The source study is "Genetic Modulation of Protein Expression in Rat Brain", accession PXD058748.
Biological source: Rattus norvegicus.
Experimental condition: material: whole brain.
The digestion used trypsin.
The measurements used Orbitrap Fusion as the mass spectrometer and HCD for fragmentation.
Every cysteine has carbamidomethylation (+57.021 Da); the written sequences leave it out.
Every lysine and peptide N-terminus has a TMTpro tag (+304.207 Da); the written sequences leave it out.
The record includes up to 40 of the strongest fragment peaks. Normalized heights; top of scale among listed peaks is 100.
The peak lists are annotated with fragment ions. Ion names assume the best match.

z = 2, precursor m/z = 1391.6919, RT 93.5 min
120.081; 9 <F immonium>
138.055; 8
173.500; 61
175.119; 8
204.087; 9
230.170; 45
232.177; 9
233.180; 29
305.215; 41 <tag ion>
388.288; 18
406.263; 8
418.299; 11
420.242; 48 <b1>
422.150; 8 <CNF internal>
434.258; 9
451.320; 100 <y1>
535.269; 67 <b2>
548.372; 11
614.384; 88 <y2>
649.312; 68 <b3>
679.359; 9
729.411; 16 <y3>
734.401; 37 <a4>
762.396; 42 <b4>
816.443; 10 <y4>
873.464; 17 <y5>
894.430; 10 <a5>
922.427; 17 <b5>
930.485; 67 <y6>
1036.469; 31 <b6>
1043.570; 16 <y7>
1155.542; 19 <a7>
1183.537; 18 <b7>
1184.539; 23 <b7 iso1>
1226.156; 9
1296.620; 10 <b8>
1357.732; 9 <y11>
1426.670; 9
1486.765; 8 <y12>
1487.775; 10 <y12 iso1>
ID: DDNICNFLEGGSLIGGSDYK
Confidence: 0.99
Modified residues: only the fixed ones
Error: -3.0 ppm
Intensity explained: 76%
Protein match: Adaptor related protein complex 3 subunit sigma 2 (Ap3s2, A0A0G2K302)
Protein's organism: Rattus norvegicus
Neutral mass: 2781.369 Da